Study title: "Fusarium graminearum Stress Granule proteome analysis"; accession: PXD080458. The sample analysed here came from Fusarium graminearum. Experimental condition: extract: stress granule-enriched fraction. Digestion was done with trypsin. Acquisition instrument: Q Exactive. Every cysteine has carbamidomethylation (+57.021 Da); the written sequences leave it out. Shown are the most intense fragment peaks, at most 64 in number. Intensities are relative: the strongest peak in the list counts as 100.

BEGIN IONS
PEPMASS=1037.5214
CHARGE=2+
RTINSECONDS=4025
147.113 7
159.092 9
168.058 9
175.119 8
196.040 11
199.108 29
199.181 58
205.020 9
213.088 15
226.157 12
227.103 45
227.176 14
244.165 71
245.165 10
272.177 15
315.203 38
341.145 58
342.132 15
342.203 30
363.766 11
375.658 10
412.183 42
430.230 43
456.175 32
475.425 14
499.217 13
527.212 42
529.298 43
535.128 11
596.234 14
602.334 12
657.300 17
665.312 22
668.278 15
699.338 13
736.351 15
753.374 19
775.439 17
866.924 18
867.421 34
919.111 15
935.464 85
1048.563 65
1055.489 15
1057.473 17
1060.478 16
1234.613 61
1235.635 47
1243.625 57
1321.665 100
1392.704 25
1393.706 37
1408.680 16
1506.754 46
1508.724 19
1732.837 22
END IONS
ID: IIDPENASWLCFVVDAPK (firm)
Modified residues: only the fixed ones
Chemical formula: C95H144N22O28S
Theoretical neutral mass: 2073.0241 Da
Intensity explained: 69%
Cleavages seen: 13 of 17
Protein match: Uncharacterized protein (FUG_LOCUS580776, A0A2H3HRS6)
Residues: 51-68
Protein's organism: Gibberella zeae
Measured neutral mass: 2073.028 Da
Residues whose order the peaks leave open: P4-E5, S8-W9, F12-V13
Ions assigned:
* 147.113 = y(1)
* 159.092 = imm(W)
* 199.108 = int(PE-CO)
* 199.181 = a(2)
* 213.088 = int(DP)
* 226.157 = y(2)-H2O
* 227.103 = int(PE)
* 227.176 = b(2)
* 244.165 = y(2)
* 315.203 = y(3)
* 341.145 = int(PEN)
* 342.132 = int(DPE)
* 342.203 = b(3)
* 412.183 = int(PENA)
* 430.230 = y(4)
* 456.175 = int(DPEN)
* 499.217 = int(PENAS)
* 529.298 = y(5)
* 665.312 = b(6)-NH3
* 736.351 = b(7)-NH3
* 753.374 = b(7)
* 775.439 = y(7)
* 866.924 = y(15)++
* 867.421 = y(15)++ M+1
* 935.464 = y(8)
* 1048.563 = y(9)
* 1321.665 = y(11)
* 1392.704 = y(12)
* 1393.706 = y(12) M+1
* 1506.754 = y(13)
* 1732.837 = y(15)